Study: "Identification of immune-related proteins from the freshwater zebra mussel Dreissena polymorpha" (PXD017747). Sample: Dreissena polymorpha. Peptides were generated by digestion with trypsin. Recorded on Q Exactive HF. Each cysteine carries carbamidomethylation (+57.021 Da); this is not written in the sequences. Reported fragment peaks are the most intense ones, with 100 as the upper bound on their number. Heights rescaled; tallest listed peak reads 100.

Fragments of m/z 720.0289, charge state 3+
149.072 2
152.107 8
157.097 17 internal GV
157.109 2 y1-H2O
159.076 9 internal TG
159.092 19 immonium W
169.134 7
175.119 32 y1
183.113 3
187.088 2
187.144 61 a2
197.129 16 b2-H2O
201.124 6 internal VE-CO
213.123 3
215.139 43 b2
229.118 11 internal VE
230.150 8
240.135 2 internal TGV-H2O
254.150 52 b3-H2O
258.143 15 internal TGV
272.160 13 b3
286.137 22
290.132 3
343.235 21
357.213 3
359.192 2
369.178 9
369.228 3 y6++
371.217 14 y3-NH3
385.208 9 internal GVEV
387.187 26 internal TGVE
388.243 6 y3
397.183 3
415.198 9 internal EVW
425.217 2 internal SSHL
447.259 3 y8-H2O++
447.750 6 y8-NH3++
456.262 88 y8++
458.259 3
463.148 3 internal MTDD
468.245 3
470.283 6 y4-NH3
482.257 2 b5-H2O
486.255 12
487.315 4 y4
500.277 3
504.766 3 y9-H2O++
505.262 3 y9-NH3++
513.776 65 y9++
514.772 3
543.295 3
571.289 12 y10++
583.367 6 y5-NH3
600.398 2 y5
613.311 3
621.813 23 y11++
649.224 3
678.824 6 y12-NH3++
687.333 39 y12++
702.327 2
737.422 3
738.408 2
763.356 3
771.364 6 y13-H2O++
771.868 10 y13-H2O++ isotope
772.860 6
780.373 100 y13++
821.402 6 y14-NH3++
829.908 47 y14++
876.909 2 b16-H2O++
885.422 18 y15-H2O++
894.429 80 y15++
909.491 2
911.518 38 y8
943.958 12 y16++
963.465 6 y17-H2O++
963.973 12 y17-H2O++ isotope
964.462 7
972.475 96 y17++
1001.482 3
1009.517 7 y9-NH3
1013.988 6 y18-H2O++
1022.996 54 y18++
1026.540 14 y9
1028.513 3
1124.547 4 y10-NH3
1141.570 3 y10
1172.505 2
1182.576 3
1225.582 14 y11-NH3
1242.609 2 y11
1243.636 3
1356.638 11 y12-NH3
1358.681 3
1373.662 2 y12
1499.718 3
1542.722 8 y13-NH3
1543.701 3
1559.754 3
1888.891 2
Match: ITGVEVWMTDDSSHLVGRR
Reliability: confident, 99%
Molecular formula: C92H148N28O30S
Monoisotopic mass: 2157.0637 Da
Matched intensity: 87%
Cleavages seen: 16 of 18
From protein: Jacalin-type lectin domain-containing protein (DPMN_032081, A0A9D4M163)
Taxon: Dreissena polymorpha
Precursor neutral mass: 2157.065 Da